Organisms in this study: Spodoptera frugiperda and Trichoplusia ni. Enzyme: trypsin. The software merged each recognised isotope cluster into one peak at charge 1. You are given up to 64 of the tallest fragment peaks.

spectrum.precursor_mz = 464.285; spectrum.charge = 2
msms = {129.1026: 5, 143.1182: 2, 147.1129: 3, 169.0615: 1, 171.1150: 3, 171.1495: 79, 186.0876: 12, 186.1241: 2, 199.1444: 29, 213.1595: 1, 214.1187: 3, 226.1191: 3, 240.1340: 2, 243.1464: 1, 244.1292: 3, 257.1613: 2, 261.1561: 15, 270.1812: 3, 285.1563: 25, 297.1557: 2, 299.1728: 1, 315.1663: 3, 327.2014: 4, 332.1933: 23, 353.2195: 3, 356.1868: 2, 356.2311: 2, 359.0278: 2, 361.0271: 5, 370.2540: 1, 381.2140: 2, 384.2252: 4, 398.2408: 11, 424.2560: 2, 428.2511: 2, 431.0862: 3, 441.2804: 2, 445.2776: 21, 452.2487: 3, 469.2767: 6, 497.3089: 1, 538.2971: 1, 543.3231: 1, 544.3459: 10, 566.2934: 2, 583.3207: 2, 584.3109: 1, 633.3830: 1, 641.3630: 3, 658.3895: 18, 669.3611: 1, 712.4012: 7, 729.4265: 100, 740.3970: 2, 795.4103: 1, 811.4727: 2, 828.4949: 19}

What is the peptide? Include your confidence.
VVANVLANK
Probability: 99%
Lower-ranked matches: -

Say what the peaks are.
[(129.1026, "y1-18"), (143.1182, "internal VA-28"), (147.1129, "y1"), (171.1150, "internal VA"), (171.1495, "a2"), (186.0876, "internal AN"), (186.1241, "internal NV-28"), (199.1444, "b2"), (213.1595, "internal VL"), (214.1187, "internal NV"), (243.1464, "y2-18"), (244.1292, "y2-17"), (261.1561, "y2"), (270.1812, "b3"), (285.1563, "internal VAN"), (299.1728, "internal LAN"), (315.1663, "y3-17"), (327.2014, "internal NVL"), (332.1933, "y3"), (356.2311, "a4"), (384.2252, "b4"), (398.2408, "internal ANVL"), (428.2511, "y4-17"), (445.2776, "y4"), (544.3459, "y5"), (641.3630, "y6-17"), (658.3895, "y6"), (712.4012, "y7-17"), (729.4265, "y7"), (811.4727, "y8-17"), (828.4949, "y8")]